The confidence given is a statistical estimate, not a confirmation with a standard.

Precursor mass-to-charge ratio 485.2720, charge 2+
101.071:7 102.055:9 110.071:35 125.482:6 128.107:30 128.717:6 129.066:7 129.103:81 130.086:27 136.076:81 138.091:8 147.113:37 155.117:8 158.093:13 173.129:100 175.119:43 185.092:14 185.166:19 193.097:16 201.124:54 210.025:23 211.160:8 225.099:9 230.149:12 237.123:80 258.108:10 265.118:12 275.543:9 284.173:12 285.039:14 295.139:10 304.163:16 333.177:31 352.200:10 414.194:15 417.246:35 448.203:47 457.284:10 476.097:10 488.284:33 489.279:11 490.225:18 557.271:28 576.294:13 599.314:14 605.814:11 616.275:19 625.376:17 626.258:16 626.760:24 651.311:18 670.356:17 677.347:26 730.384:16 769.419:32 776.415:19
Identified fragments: y1 +K = 147.113, y2 +H = 284.173, y5 +SAD = 557.271, y6 +L = 670.356, y7 +V = 769.419, b2 +SI = 201.124, y1-H2O = 129.103, y1-NH3 = 130.086, a2 = 173.129, Imm-H = 110.071
Best candidate: SIVLSADHK (prob. 99%)
Mods: none; Elemental formula: C42H72N12O14; Explained intensity: 33%; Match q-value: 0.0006; Protein match: CheC-like protein domain-containing protein (VC_1083, Q9KT22); Protein positions: 2-10; Precursor neutral mass: 968.529 Da; Order taken from the database: S1-I2, S5-D7

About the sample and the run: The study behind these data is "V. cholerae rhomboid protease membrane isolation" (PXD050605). Biological source: Vibrio cholerae O1 biovar El Tor str. N16961. Sample conditions: strain: N16961; material: membrane fraction; fraction: gel band 10. Protein digestion was performed with trypsin. MS instrument: Orbitrap Fusion Lumos.